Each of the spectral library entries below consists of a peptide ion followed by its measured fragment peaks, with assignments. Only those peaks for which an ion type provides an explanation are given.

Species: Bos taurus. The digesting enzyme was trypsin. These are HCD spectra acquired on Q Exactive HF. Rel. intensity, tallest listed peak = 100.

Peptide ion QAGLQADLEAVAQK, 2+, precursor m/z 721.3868
129.102: I = 24 = y1-H2O
143.118: I = 25 = internal GL-CO
147.113: I = 40 = y1
171.113: I = 20 = internal GL
172.108: I = 56 = a2
182.093: I = 23 = b2-H2O
183.077: I = 28 = b2-NH3
200.103: I = 86 = b2
239.114: I = 16 = b3-H2O
240.098: I = 15 = b3-NH3
242.151: I = 21 = internal LQ
257.124: I = 51 = b3
257.161: I = 20 = y2-H2O
258.145: I = 41 = y2-NH3
275.172: I = 27 = y2
299.174: I = 20 = internal GLQ
315.129: I = 13 = internal QAD
342.213: I = 13 = a4
346.209: I = 88 = y3
352.200: I = 16 = b4-H2O
353.182: I = 36 = b4-NH3
370.208: I = 35 = b4
429.197: I = 20 = internal ADLE
445.278: I = 34 = y4
480.258: I = 13 = b5-H2O
481.240: I = 27 = b5-NH3
516.313: I = 45 = y5
527.780: I = 13 = y10-H2O++
528.274: I = 19 = y10-NH3++
552.277: I = 20 = b6-NH3
645.354: I = 31 = y6
712.380: I = 47 = precursor-H2O++
758.443: I = 34 = y7
873.469: I = 59 = y8
908.445: I = 22 = b9-H2O
944.504: I = 100 = y9
979.483: I = 36 = b10-H2O
980.475: I = 17 = b10-NH3
1055.536: I = 41 = y10-NH3
1072.564: I = 46 = y10
1078.557: I = 20 = b11-H2O
1149.591: I = 18 = b12-H2O
1242.671: I = 31 = y12
Match probability: 0.99

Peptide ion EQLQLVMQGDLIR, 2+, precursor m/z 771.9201
175.119: I = 100 = y1
230.113: I = 28 = a2
240.100: I = 37 = b2-H2O
258.111: I = 46 = b2
353.183: I = 27 = b3-H2O
481.241: I = 24 = b4-H2O
701.394: I = 29 = y6
832.435: I = 88 = y7
931.503: I = 87 = y8
1044.594: I = 81 = y9
1172.642: I = 46 = y10
1285.730: I = 35 = y11
Match probability: 0.99